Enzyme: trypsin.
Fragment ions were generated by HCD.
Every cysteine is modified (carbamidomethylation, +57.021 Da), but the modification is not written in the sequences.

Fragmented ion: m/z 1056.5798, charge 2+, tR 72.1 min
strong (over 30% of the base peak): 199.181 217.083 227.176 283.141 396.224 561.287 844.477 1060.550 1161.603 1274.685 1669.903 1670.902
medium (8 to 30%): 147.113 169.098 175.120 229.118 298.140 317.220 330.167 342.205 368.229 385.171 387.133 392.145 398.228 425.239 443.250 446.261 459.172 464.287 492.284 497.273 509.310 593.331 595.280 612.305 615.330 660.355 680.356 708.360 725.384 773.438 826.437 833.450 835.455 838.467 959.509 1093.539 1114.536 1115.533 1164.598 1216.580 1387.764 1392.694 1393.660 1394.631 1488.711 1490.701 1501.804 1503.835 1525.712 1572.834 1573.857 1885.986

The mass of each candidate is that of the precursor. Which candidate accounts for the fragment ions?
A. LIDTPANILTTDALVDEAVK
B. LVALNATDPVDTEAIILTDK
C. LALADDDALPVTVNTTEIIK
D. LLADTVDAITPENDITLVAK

Answer: A

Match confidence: firm, 99%
Ions assigned:
m/z 147.113: y1 +K
m/z 317.220: y3 +AV
m/z 446.261: y4 +E
m/z 561.287: y5 +D
m/z 660.355: y6 +V
m/z 773.438: y7 +L
m/z 844.477: y8 +A
m/z 959.509: y9 +D
m/z 1060.550: y10 +T
m/z 1161.603: y11 +T
m/z 1274.685: y12 +L
m/z 1387.764: y13 +I
m/z 1501.804: y14 +N
m/z 1572.834: y15 +A
m/z 1669.903: y16 +P
m/z 835.455: y16 2+
m/z 1885.986: y18 +DT
m/z 227.176: b2 +LI
m/z 342.205: b3 +D
m/z 443.250: b4 +T
m/z 725.384: b7 +PAN
m/z 838.467: b8 +I
m/z 425.239: b4-H2O
m/z 593.331: b6-H2O
m/z 708.360: b7-NH3
m/z 199.181: a2
m/z 169.098: PA internal
m/z 217.083: DT internal
m/z 229.118: ID internal
m/z 283.141: PAN internal
m/z 330.167: IDT internal
m/z 385.171: DTPA internal
m/z 396.224: PANI internal
m/z 509.310: PANIL internal
m/z 1670.902: y16 iso1